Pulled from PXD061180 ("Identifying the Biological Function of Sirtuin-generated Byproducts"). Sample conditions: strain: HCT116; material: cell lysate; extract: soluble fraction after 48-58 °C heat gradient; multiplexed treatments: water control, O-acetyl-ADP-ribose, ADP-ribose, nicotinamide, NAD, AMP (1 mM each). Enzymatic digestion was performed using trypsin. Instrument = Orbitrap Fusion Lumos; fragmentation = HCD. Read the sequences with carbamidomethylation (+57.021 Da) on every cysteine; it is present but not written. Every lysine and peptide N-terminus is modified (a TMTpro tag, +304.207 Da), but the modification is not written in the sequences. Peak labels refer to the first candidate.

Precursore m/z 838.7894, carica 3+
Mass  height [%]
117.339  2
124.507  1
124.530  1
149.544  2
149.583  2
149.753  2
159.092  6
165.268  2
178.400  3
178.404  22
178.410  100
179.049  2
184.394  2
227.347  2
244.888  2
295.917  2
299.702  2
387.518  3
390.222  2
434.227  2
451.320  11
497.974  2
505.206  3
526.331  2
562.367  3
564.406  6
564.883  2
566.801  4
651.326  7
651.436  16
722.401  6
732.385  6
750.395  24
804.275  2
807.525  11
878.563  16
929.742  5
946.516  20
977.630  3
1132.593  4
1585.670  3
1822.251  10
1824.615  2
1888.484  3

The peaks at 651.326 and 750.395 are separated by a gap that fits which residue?
The residue matching the gap of 99.069 is valine (V), residue mass 99.068.

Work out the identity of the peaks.
y1 +K (451.32), y2 +L (564.41), y3 +S (651.44), y5 +GV (807.53), y6 +A (878.56), y7 +V (977.63), b4 (651.33), b5 +V (750.40), b7 +PV (946.52), b8 +W (1132.59), b5-H2O (732.39), a5 (722.40), imm. W (159.09)

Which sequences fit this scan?
#1 GDSSVPVWSGM[+15.9949]NVAGVSLK (confidence 0.99)